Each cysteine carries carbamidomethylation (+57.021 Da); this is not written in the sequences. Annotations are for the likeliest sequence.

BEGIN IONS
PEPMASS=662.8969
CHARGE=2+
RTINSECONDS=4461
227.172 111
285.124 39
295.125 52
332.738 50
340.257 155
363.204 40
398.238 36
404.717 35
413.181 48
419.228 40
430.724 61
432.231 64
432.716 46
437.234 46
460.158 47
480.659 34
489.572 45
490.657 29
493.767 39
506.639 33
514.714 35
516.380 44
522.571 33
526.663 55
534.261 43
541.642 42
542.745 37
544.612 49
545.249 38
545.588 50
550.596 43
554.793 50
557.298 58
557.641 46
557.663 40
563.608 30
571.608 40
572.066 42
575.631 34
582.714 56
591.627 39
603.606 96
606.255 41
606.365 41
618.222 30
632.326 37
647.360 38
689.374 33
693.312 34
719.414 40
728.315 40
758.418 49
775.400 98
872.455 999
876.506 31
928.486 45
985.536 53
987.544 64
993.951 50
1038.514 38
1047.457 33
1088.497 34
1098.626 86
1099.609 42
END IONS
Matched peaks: {"872.455": "y7", "985.536": "y8 +I", "1098.626": "y9 +L", "606.365": "y10^2 +L", "227.172": "b2 +LL", "340.257": "b3 +L"}
Best candidate: LLLILRDPSER
Chance of being right: 80%
Alternatives: none of these, probability 20%

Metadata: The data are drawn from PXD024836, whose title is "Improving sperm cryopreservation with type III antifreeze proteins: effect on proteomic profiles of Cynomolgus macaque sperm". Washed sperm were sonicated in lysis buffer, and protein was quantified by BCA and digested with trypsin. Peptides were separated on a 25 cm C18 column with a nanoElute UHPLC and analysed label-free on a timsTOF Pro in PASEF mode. Conditions of this sample: organism: Macaca fascicularis; material: sperm. The peptides result from digestion with trypsin. Spectrometer: timsTOF Pro.